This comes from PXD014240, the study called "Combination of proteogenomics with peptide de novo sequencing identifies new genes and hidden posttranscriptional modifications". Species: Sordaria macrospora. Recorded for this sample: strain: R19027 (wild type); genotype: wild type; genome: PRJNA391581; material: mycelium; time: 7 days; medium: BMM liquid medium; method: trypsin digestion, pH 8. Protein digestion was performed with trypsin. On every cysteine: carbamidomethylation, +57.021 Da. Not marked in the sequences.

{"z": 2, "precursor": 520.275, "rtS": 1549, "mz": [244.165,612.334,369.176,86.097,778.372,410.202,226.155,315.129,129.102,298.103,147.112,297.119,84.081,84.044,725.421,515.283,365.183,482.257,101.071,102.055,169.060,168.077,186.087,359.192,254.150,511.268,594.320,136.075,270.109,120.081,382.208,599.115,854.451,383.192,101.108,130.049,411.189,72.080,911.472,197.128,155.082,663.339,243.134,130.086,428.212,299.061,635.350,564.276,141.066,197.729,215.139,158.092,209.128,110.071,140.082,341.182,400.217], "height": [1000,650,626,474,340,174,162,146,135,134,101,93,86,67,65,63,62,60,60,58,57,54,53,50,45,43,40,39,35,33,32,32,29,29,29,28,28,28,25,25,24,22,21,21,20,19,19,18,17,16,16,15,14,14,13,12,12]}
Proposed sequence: QGELPGVDPK
ID confidence: 99%
Lower-ranked matches: none found
Chemical formula: C45H74N12O16 | Matched intensity: 90% | Protein: SHSP domain-containing protein (SMACR_09240, A0A8S8ZPG0) | Residues: 74-83 | Neutral mass: 1038.535 Da | Residues the ladder does not order: Q1-G2, G6-V7
Peak labels: V immonium = 72.08, E-H2O immonium = 84.04, K-NH3 immonium = 84.08, L/I immonium = 86.10, a1 = 101.07, K immonium = 101.11, E immonium = 102.06, y1-H2O = 129.10, y1-NH3 = 130.09, y1 = 147.11, internal-PG = 155.08, a2 = 158.09, b2-H2O = 168.08, b2-NH3 = 169.06, b2 = 186.09, internal-EL-CO = 215.14, y2-H2O = 226.16, internal-EL = 243.13, y2 = 244.17, internal-PGV = 254.15, b3-H2O = 297.12, b3-NH3 = 298.10, b3 = 315.13, y3-H2O = 341.18, y3 = 359.19, internal-PGVD = 369.18, a4 = 400.22, b4-H2O = 410.20, b4-NH3 = 411.19, b4 = 428.21, p-H2O++ = 511.27, y5 = 515.28, b6-H2O = 564.28, y6-H2O = 594.32, y6 = 612.33, b7-H2O = 663.34, y7 = 725.42, b8-H2O = 778.37